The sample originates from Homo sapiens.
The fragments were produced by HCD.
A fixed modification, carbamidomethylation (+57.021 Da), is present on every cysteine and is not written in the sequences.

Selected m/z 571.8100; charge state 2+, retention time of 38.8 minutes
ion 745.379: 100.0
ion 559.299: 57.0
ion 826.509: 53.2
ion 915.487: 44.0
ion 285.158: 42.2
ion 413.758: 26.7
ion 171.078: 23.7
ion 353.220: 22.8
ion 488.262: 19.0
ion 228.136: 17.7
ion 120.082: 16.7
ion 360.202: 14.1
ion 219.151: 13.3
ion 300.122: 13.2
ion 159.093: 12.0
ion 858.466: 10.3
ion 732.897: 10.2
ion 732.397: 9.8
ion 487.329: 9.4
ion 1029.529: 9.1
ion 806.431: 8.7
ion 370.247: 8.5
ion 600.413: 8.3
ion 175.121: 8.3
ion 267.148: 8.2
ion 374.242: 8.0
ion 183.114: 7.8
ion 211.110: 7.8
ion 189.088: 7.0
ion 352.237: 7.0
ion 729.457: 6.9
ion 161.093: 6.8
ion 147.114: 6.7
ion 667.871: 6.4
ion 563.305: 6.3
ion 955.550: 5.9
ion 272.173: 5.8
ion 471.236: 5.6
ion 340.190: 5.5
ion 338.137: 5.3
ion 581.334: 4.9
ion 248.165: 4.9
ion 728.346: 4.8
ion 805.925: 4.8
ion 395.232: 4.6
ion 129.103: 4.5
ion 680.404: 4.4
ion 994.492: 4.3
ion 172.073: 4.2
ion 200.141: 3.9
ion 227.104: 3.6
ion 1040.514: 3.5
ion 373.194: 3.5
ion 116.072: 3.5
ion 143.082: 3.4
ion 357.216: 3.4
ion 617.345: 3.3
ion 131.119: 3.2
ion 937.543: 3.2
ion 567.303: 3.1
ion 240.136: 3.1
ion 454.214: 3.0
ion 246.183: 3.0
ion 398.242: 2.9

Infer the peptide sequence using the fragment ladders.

The precursor sits at m/z 571.8100 with charge 2+, so the neutral mass is 1141.605 Da.

With water plus a proton (19.018) as the starting point, the y ladder from the C-terminus reads:
y1 175.121: +156.103 = R
y3 360.202: +185.081 = a mass that would fit A + N, or G + Q
y4 488.262: +128.060 = Q
y5 559.299: +71.037 = A
y6 745.379: +186.080 = W
y7 858.466: +113.087 = L/I
y8 915.487: +57.021 = G
y9 1029.529: +114.042 = N
Subtracting the last y ion from MH+: 113.08 = L/I

For the b series, read from the N-terminus and start from a proton (1.007):
b2 228.136: +227.129 = a mass that would fit A + R, or L/I + N, or Q + V
b3 285.158: +57.022 = G
b4 398.242: +113.084 = L/I

Putting the steps together: LNGLWAQ<gap 185.081>R. This is not a full sequence. Read L as L or I.

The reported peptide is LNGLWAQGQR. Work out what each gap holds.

185.081: GQ, 185.080 by calculation
Its calculated mass is 1141.599 Da, and the precursor gives 1141.605.

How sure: firm
Fragment matches: 159.093 (W immonium), 172.073 (internal-NG), 175.121 (y1+), 200.141 (a2+), 211.110 (b2-NH3+), 228.136 (b2+), 267.148 (b3-H2O+), 285.158 (b3+), 360.202 (y3+), 370.247 (a4+), 373.194 (y6++), 398.242 (b4+), 471.236 (y4-NH3+), 488.262 (y4+), 559.299 (y5+), 728.346 (y6-NH3+), 745.379 (y6+), 858.466 (y7+), 915.487 (y8+), 1029.529 (y9+)